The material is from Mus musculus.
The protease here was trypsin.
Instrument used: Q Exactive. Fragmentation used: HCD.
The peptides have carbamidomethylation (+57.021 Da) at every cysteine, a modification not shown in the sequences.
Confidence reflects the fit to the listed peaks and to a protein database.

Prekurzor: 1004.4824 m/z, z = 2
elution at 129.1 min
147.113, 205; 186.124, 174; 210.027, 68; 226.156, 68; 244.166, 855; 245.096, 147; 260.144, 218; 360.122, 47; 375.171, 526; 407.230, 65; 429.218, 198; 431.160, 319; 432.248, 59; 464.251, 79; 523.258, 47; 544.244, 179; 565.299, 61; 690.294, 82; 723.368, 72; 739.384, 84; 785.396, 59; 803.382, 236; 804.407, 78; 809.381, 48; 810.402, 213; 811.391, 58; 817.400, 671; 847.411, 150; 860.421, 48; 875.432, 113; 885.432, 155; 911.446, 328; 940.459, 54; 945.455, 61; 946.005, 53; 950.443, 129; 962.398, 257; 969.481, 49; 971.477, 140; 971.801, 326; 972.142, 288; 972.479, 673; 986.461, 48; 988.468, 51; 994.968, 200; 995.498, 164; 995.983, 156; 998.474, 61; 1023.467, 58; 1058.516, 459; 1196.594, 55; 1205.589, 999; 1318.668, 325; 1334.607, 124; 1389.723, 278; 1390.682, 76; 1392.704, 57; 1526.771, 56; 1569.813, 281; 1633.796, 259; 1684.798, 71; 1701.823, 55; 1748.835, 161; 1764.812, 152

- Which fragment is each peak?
  y1+ +K at 147.113; y2+ +P at 244.166; y3+ +Y at 407.230; y4+ +G at 464.251; y5+ +T at 565.299; y7+ +GT at 723.368; y8+ +S at 810.402; y9+ +T at 911.446; y10+ +F at 1058.516; y11+ +F at 1205.589; y12+ +I at 1318.668; y13+ +A at 1389.723; y15+ +PM[Oxidation] at 1633.796; y15++ at 817.400; y16+ +D at 1748.835; b2+ +MK at 260.144; b3+ +D at 375.171; b6+ +PM[Oxidation]A at 690.294; b7+ +I at 803.382; b8+ +F at 950.443; b16+ at 1764.812; y2-H2O+ at 226.156; b7-CH4SO+ at 739.384; precursor-CH4SO++ at 972.479; precursor-NH3++ at 995.983; internal PM[Oxidation] at 245.096; internal DPM[Oxidation] at 360.122; internal PM[Oxidation]AI at 429.218; internal DPM[Oxidation]A at 431.160

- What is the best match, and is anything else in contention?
  MKDPM[Oxidation]AIFFTSGTTGYPK
Certainty: almost certain
Competing matches: none